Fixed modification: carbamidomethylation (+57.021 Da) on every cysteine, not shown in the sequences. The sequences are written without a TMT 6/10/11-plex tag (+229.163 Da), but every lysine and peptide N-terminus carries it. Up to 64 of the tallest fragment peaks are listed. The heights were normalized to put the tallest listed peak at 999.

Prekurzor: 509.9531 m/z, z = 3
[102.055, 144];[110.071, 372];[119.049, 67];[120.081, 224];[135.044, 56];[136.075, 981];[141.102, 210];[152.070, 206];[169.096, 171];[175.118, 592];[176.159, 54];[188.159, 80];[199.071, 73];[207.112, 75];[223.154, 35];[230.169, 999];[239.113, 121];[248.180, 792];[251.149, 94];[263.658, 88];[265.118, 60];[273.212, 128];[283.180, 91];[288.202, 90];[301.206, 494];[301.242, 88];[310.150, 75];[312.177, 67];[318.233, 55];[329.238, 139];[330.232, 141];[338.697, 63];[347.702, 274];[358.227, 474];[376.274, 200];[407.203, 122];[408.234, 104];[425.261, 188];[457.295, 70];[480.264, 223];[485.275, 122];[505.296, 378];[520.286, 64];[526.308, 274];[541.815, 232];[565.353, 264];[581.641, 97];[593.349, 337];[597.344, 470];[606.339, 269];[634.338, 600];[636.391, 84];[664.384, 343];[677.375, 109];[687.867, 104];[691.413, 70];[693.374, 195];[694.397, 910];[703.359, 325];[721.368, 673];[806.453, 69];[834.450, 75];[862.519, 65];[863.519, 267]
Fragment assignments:
mz,ion
175.118,y1 +R
288.202,y2 +I
425.261,y3 +H
526.308,y4 +T
263.658,y4 2+
597.344,y5 +A
694.397,y6 +P
347.702,y6 2+
358.227,b1 +Q
505.296,b2 +F
634.338,b3 +E
721.368,b4 +S
834.450,b5 +L
677.375,b10 2+
408.234,y3-NH3
338.697,y6-H2O 2+
703.359,b4-H2O
330.232,a1
606.339,a3
693.374,a4
806.453,a5
141.102,internal PA-CO
169.096,internal PA
223.154,internal HI-CO
239.113,internal TH
251.149,internal HI
310.150,internal ATH
407.203,internal PATH
520.286,internal PATHI
102.055,immonium E
110.071,immonium H
120.081,immonium F
230.169,intact tag
Interpretation: QFESLPATHIR (99%)
PTMs: only the fixed ones; Precursor error: -2.2 ppm; Bond coverage: 10 of 10; Observed mass: 1526.837 Da

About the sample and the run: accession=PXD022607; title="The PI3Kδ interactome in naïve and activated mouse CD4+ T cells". The sample under study is from Mus musculus. Sample conditions: material: CD4+ T cell blasts; extract: streptavidin affinity purification; mixed: p110δ-AviTag vs control pull-down, unstimulated vs TCR-stimulated. The digest was prepared with trypsin. Acquired on Q Exactive Plus with HCD.